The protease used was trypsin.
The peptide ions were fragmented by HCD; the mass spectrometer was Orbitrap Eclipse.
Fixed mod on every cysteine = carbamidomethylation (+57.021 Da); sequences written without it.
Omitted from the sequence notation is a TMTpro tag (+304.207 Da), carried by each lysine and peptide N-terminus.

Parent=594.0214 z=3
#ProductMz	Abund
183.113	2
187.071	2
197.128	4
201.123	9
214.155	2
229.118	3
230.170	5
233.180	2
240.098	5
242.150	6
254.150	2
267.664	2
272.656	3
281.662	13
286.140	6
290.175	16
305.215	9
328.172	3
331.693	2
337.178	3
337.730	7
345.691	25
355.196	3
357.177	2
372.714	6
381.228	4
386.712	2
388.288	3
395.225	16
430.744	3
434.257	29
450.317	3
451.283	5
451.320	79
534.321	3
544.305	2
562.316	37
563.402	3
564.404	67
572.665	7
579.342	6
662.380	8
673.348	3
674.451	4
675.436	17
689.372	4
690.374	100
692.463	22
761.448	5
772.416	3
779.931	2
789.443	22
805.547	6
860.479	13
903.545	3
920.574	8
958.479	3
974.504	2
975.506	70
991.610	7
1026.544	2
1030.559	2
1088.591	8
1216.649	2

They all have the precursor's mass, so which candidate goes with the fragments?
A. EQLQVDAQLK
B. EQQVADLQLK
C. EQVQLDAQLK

Select B (EQQVADLQLK). Looking at matched b and y ions, we get 7 for A, 14 for B and 9 for C.

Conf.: 0.99
Peak labels:
187.071  int AD
201.123  int DL-CO
214.155  int LQ-CO
229.118  int DL
242.150  int LQ
286.140  int VAD
305.215  whole tag
357.177  int DLQ
434.257  b1
451.320  y1
534.321  a2
544.305  b2-H2O
562.316  b2
564.404  y2
662.380  a3
673.348  b3-NH3
674.451  y3-H2O
675.436  y3-NH3
690.374  b3
692.463  y3
761.448  a4
772.416  b4-NH3
789.443  b4
805.547  y4
860.479  b5
903.545  y5-NH3
920.574  y5
958.479  b6-NH3
975.506  b6
991.610  y6
1088.591  b7
1216.649  b8